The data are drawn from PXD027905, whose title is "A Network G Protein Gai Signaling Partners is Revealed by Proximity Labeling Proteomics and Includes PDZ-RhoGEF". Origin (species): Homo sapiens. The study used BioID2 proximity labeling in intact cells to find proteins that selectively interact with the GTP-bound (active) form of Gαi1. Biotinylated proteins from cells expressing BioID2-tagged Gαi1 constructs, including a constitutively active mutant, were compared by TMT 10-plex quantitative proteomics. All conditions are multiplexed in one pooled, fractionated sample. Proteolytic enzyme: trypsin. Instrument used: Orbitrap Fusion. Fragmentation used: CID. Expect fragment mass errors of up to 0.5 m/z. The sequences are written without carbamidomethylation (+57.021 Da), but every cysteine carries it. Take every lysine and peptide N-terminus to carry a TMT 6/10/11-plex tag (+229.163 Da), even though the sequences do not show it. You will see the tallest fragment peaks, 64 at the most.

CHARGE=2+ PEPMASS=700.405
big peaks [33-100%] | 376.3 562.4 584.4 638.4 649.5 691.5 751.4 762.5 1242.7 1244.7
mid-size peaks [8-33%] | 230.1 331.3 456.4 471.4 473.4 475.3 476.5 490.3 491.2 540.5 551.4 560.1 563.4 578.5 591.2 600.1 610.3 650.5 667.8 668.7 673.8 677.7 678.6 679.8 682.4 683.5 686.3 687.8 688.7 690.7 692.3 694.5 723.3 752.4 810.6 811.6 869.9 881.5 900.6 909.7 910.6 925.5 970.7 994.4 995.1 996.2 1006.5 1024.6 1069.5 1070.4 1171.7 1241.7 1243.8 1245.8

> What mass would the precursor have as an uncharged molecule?
Subtract 1.00728 from the m/z and multiply the result by 2: 1398.795 Da.

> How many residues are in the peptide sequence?
The peptide has 8 residues.

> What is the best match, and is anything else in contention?
TCFISSVK, near certain, 99%

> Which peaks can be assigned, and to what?
b1 at 331.3, y1 at 376.3, y2 at 475.3, b2 at 491.2, y3 at 562.4, y3 13C at 563.4, a3 at 610.3, b3 at 638.4, y4 at 649.5, y4 13C at 650.5, precursor-H2O 2+ at 691.5, b4 at 751.4, b4 13C at 752.4, y5 at 762.5, y6 at 909.7, y6 13C at 910.6, b6 at 925.5, b7-H2O at 1006.5, b7 at 1024.6, y7 at 1069.5, y7 13C at 1070.4

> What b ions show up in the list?
b1, b2, b3, b4, b6 and b7.

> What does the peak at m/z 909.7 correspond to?
m/z 909.7 is labelled y6, which refers to the last 6 residues (FISSVK), charge 1+.